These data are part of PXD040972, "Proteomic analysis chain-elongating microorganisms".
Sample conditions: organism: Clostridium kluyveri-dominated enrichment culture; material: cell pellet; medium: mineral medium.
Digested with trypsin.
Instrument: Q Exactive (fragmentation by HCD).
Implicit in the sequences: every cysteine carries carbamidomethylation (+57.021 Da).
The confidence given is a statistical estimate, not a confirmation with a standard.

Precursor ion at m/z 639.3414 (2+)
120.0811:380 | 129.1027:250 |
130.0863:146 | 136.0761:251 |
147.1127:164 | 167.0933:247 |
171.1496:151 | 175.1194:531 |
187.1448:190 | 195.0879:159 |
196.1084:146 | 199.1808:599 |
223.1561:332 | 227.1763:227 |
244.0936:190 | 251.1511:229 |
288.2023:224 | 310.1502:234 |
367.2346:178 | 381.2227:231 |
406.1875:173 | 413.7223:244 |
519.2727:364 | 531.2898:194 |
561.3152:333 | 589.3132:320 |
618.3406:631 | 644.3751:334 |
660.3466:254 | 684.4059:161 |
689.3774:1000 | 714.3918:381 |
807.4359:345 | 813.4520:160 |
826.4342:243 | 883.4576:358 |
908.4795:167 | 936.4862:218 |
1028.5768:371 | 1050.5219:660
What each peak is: 175.1194 [y1 +R] | 406.1875 [y3 +CA] | 519.2727 [y4 +L] | 618.3406 [y5 +V] | 689.3774 [y6 +A] | 826.4342 [y7 +H] | 413.7223 [y7²⁺] | 883.4576 [y8 +G] | 589.3132 [b6] | 660.3466 [b7 +A] | 561.3152 [a6]
Sequence: (-17.03)-QLGLGHAVLCAR
Assignment confidence: very high
Other possibilities: -
Modifications: cyclisation to pyroglutamate on the N-terminus
Chemical formula: C55H92N18O15S
Monoisotopic mass: 1276.6710 Da
Precursor error: -2.2 ppm
Explained intensity: 37%
Bonds covered: 7 of 11
Order not fixed by the main ion series: Q1-L4, C10-A11